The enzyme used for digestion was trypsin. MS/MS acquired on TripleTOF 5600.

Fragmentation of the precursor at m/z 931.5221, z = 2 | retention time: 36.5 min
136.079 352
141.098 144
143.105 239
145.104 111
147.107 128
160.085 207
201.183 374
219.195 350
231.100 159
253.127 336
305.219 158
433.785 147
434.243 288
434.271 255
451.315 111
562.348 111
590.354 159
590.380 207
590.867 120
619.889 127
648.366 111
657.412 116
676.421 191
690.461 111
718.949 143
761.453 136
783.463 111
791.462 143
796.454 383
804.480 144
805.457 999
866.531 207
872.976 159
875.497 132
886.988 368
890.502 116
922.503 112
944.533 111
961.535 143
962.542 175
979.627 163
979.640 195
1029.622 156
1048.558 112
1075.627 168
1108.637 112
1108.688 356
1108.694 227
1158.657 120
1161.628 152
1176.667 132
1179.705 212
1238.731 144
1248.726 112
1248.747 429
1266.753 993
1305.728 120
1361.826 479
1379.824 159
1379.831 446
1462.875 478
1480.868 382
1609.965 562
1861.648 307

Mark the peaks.
434.243 b_1
866.531 b_2
979.640 b_3
1108.688 b_4
1179.705 b_5
590.354 b_5^2+
1266.753 b_6
1379.831 b_7
1480.868 b_8
805.457 b_9^2+
886.988 b_10^2+
1248.747 b_6-H2O
1361.826 b_7-H2O
1462.875 b_8-H2O
796.454 b_9-H2O^2+
922.503 parent-H2O^2+
136.079 Imm-Y

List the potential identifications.
  (itraq8)-EK(itraq8)LEASITEYA [99%]

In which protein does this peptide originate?
Thioredoxin (Txn, P10639), residues 95 to 105.

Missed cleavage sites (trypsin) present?
It contains 1, located after K2.

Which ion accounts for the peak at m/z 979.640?
The ion b_3 accounts for m/z 979.640: the first 3 residues (EKL), charge 1+.